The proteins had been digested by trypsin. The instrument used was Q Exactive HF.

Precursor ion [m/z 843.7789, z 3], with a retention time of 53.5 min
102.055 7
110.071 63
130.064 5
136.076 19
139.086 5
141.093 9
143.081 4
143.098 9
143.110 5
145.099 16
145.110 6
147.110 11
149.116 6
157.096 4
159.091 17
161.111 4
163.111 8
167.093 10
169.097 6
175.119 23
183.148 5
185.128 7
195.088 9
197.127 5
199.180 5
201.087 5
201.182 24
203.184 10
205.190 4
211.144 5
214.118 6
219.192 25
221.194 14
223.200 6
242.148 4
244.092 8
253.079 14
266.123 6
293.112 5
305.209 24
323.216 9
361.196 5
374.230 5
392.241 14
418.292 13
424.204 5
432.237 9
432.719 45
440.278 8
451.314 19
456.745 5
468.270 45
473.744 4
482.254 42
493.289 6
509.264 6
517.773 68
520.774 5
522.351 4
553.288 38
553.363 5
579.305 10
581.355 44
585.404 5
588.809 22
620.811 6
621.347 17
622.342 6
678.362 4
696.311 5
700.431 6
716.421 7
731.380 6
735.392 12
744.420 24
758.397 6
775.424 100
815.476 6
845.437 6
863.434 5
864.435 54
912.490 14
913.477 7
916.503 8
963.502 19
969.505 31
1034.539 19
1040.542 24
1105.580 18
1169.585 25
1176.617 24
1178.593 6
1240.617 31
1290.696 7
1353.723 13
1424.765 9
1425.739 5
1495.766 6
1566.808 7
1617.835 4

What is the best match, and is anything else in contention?
(itraq8)-STQNEVAAALAEAGHPVFAWR
Probability correct: 0.99
Alternatives: none found

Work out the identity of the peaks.
175.119 -> y1 | 361.196 -> y2 | 432.237 -> y3 | 579.305 -> y4 | 678.362 -> y5 | 775.424 -> y6 | 912.490 -> y7 | 456.745 -> y7²⁺ | 969.505 -> y8 | 1040.542 -> y9 | 520.774 -> y9²⁺ | 1169.585 -> y10 | 1240.617 -> y11 | 620.811 -> y11²⁺ | 1353.723 -> y12 | 1495.766 -> y14 | 1566.808 -> y15 | 392.241 -> b1 | 493.289 -> b2 | 621.347 -> b3 | 735.392 -> b4 | 864.435 -> b5 | 963.502 -> b6 | 1034.539 -> b7 | 1105.580 -> b8 | 1176.617 -> b9 | 1617.835 -> b14 | 758.397 -> y6-NH3 | 143.081 -> AA internal | 167.093 -> GH-CO internal | 185.128 -> AL internal | 195.088 -> GH internal | 197.127 -> PV internal | 201.087 -> AE internal | 214.118 -> AAA internal | 242.148 -> VAA internal | 244.092 -> NE internal | 266.123 -> AGH internal | 102.055 -> imm. E | 110.071 -> imm. H | 159.091 -> imm. W